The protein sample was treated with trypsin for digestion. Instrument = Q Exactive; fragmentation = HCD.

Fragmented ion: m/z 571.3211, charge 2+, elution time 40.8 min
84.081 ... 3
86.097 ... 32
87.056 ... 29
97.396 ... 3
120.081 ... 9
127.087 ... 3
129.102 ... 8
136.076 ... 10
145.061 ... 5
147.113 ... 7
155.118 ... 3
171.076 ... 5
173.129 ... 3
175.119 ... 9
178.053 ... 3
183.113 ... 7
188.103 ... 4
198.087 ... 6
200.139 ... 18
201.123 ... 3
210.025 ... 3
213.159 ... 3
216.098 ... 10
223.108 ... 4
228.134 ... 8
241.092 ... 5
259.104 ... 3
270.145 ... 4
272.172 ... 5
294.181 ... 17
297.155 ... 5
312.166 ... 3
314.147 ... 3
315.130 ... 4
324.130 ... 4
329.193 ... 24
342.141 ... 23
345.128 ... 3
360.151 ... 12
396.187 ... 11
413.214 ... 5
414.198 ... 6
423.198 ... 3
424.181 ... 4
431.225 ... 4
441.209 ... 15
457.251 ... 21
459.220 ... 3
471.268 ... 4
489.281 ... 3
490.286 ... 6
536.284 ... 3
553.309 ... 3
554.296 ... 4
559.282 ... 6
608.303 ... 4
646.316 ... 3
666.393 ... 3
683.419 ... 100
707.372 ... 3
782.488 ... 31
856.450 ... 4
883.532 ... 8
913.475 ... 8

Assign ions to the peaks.
| m/z | ion |
|---|---|
| 683.419 | y6 |
| 86.097 | imm. L/I |
| 782.488 | y7 |
| 87.056 | imm. N |
| 329.193 | y3 |
| 342.141 | b4-18 |
| 457.251 | y4 |
| 441.209 | b5-18 |
| 360.151 | b4 |
| 216.098 | internal-NT |
| 175.119 | y1 |
| 883.532 | y8 |
| 183.113 | internal-TV-18 |
| 198.087 | internal-NT-18 |
| 490.286 | y9-18^2+ |
| 145.061 | b2 |
| 241.092 | b3-18 |
| 272.172 | y2 |
| 554.296 | b6-18 |
| 431.225 | a5 |
| 188.103 | internal-NT-28 |
| 312.166 | y3-17 |
| 201.123 | internal-TV |
| 553.309 | y5-17 |
| 459.220 | b5 |
| 666.393 | y6-17 |
| 259.104 | b3 |
| 173.129 | internal-TV-28 |
| 213.159 | internal-VL |

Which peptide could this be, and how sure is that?
GSNTVLLQGPR (almost certain, 99%)
Likely also present: NIGPLSPEASR (2+), giving b2 228.134, y5 559.282, y6 646.316, y8 856.450, y9 913.475